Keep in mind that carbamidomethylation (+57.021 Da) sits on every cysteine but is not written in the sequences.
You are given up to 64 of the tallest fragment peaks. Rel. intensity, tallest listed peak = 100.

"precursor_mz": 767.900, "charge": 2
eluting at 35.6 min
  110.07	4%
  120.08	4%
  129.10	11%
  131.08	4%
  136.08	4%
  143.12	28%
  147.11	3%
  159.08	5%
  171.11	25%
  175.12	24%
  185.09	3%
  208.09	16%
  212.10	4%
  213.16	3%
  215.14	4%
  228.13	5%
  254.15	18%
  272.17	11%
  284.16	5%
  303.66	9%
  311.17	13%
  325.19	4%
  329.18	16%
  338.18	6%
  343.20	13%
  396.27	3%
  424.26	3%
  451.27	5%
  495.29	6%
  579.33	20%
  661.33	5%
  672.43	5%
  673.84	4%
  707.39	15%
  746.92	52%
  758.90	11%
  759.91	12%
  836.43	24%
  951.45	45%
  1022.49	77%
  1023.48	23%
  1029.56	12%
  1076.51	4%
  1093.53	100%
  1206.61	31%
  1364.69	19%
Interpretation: AVGTLAADEQGALYR - very strong, 99%
Modified residues: none; Molecular formula: C66H107N19O23; Explained intensity: 71%; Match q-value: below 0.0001; Stretches of unproven order: A1-V2, G11-A12
Ions assigned: int. GT-28 = 131.08, imm Y = 136.08, a2 = 143.12, int. GT = 159.08, b2 = 171.11, y1 = 175.12, int. TL = 215.14, b3 = 228.13, b4-18 = 311.17, b4 = 329.18, y2 = 338.18, int. GTLA = 343.20, b5-18 = 424.26, y3 = 451.27, b6-18 = 495.29, y5 = 579.33, y13-18^2 = 673.84, y6 = 707.39, parent-18^2 = 758.90, y7 = 836.43, y8 = 951.45, y9 = 1022.49, y10-17 = 1076.51, y10 = 1093.53, y11 = 1206.61, y13 = 1364.69

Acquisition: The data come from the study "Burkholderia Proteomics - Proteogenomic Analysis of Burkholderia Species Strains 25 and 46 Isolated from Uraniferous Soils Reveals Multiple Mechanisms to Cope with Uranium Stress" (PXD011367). Origin (species): Burkholderia sp. H5.7(2011). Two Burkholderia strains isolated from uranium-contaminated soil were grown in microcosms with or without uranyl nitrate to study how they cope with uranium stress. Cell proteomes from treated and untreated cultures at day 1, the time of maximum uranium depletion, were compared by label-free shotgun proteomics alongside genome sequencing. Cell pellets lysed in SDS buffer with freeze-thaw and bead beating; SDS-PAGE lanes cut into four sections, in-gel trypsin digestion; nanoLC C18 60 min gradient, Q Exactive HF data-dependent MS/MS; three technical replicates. Recorded for this sample: strain: SRS-46; genome: SAMN08567954; material: cells; treatment: uranyl nitrate; dose: 1000 µM uranium; time: 1 day; medium: 4 M medium with 0.04% yeast extract. The proteins had been digested by trypsin.